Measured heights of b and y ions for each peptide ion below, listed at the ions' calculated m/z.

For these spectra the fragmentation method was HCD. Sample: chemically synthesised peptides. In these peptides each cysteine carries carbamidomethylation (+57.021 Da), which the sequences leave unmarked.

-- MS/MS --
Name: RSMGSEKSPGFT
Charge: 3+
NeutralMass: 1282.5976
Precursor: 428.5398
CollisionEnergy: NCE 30
Product m/z,RelativeIntensity %,label
120.07,100,y1
244.14,5,b2
267.13,8,y2
375.18,7,b3
421.21,4,y4
432.20,29,b4
432.21,29,b8^2
509.24,27,b10^2
519.23,18,b5
582.78,9,b11^2
636.34,3,y6
648.28,39,b6
776.37,15,b7
863.40,7,b8

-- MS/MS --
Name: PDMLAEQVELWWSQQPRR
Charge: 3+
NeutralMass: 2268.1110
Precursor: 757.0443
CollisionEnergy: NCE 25
Product m/z,RelativeIntensity %,label
175.12,9,y1
213.09,58,b2
344.13,71,b3
457.21,28,b4
479.25,6,y7^2
528.25,15,b5
693.36,17,y10^2
742.89,17,y11^2
806.92,21,y12^2
871.44,48,y13^2
906.96,100,y14^2
963.50,41,y15^2
1029.02,43,y16^2
1086.54,23,y17^2

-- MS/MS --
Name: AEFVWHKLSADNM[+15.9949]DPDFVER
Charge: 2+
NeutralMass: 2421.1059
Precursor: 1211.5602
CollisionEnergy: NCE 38
Product m/z,RelativeIntensity %,label
175.12,16,y1
201.09,16,b2
304.16,3,y2
348.16,34,b3
403.23,3,y3
447.22,12,b4
550.30,41,y4
633.30,7,b5
762.38,100,y6
770.36,6,b6
877.41,3,y7
898.46,8,b7
1011.54,5,b8
1138.48,1,y9
1284.64,1,b11
1524.66,1,y13

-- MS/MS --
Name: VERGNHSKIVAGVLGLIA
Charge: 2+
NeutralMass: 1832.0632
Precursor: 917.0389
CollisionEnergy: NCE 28
Product m/z,RelativeIntensity %,label
203.14,2,y2
385.22,1,b3
486.33,3,y5
556.28,2,b5
560.81,1,b10^2
596.33,3,b11^2
624.84,3,b12^2
674.38,20,b13^2
693.34,7,b6
713.46,1,y8
730.92,29,b14^2
759.43,35,b15^2
780.37,3,b7
802.98,1,y16^2
815.97,100,b16^2
872.52,79,b17^2
1021.55,8,b9
1120.62,10,b10
1191.66,6,b11
1347.75,4,b13
1460.83,1,b14

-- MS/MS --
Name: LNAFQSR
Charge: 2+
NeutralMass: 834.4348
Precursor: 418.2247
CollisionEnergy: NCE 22
Product m/z,RelativeIntensity %,label
175.12,2,y1
228.13,45,b2
262.15,11,y2
269.14,1,y4^2
299.17,14,b3
304.66,2,y5^2
361.68,4,y6^2
390.21,38,y3
446.24,1,b4
537.28,40,y4
574.30,1,b5
608.32,100,y5
722.36,44,y6

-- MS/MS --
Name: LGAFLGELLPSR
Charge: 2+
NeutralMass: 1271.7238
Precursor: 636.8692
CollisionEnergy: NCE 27
Product m/z,RelativeIntensity %,label
171.11,12,b2
175.12,3,y1
242.15,22,b3
262.15,2,y2
359.20,47,y3
389.22,28,b4
442.76,2,y8^2
472.29,23,y4
502.30,14,b5
516.30,3,y9^2
559.32,2,b6
580.33,2,y11^2
585.37,18,y5
688.37,8,b7
714.41,12,y6
771.44,100,y7
801.45,9,b8
884.52,41,y8
914.53,7,b9
1031.59,13,y9
1102.63,3,y10
1159.65,6,y11

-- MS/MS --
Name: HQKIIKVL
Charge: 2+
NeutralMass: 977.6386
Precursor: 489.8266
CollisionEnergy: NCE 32
Product m/z,RelativeIntensity %,label
132.10,12,y1
231.17,34,y2
266.12,54,b2
359.27,20,y3
374.75,66,b6^2
394.22,12,b3
424.28,100,b7^2
472.35,4,y4
507.30,27,b4
620.39,51,b5
713.53,16,y6
748.48,12,b6
841.59,7,y7
847.55,3,b7

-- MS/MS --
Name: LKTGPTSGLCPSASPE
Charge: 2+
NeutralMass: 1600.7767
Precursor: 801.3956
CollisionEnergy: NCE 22
Product m/z,RelativeIntensity %,label
148.06,1,y1
242.19,4,b2
245.11,100,y2
332.15,24,y3
343.23,1,b3
400.26,1,b4
403.18,1,y4
490.21,1,y5
508.27,1,b10^2
587.27,16,y6
598.36,1,b6
600.31,1,b12^2
635.83,2,b13^2
679.34,14,b14^2
685.39,3,b7
727.87,4,b15^2
742.41,1,b8
744.85,1,y15^2
747.30,6,y7
855.49,7,b9
917.40,1,y9
1004.44,1,y10
1015.52,14,b10
1112.58,1,b11
1199.61,3,b12
1202.54,1,y12
1259.56,1,y13
1270.65,14,b13
1357.68,41,b14
1360.60,2,y14

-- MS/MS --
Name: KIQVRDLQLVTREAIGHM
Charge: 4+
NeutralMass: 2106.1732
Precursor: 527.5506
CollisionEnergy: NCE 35
Product m/z,RelativeIntensity %,label
150.06,91,y1
229.12,11,y4^2
242.19,9,b2
287.12,20,y2
344.14,14,y3
370.24,3,b3
370.72,6,b6^2
407.21,2,y7^2
427.27,5,b7^2
457.22,4,y4
457.73,3,y8^2
484.30,3,b12^3
491.30,7,b8^2
507.26,8,y9^2
546.96,4,y14^3
547.84,4,b9^2
550.99,9,b14^3
563.81,9,y10^2
579.99,18,y15^3
588.69,6,b15^3
607.70,41,b16^3
622.67,92,y16^3
627.83,5,y11^2
653.38,5,b17^3
660.37,100,y17^3
684.38,6,y12^2
740.44,3,b6
790.47,32,b13^2
825.99,5,b14^2
911.04,21,b16^2
914.45,3,y8

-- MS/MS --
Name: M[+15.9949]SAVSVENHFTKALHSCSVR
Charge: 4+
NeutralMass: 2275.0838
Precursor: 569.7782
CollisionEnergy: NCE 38
Product m/z,RelativeIntensity %,label
175.12,84,y1
235.07,52,b2
249.12,19,y6^3
261.13,10,y4^2
274.19,6,y2
306.11,25,b3
361.22,8,y3
373.17,44,y6^2
465.23,8,y8^2
481.58,18,y12^3
521.25,35,y4
529.28,15,y9^2
556.94,18,b15^3
562.61,9,y14^3
579.81,20,y10^2
595.63,11,y15^3
608.28,100,y5
610.27,11,b11^2
624.64,30,y16^3
653.34,34,y11^2
681.35,13,y18^3
721.87,26,y12^2
745.34,77,y6
778.89,16,y13^2
834.91,14,b15^2
843.41,36,y14^2
858.43,28,y7
929.46,40,y8
936.46,30,y16^2
1057.56,10,y9
1158.60,18,y10
1305.67,14,y11

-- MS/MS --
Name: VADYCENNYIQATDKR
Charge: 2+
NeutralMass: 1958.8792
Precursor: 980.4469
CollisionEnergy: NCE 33
Product m/z,RelativeIntensity %,label
171.11,14,b2
175.12,30,y1
286.14,55,b3
303.21,100,y2
418.24,17,y3
449.20,8,b4
519.29,22,y4
590.33,45,y5
609.23,7,b5
611.81,2,y10^2
676.33,2,y11^2
718.38,66,y6
738.28,4,b6
756.35,15,y12^2
831.47,53,y7
837.88,24,y13^2
852.32,5,b7
895.39,17,y14^2
930.91,10,y15^2
966.36,6,b8
994.53,36,y8
1108.57,27,y9
1129.43,11,b9
1222.62,43,y10
1242.51,3,b10
1351.66,39,y11
1511.69,30,y12
1657.68,3,b14
1674.75,5,y13
1789.78,4,y14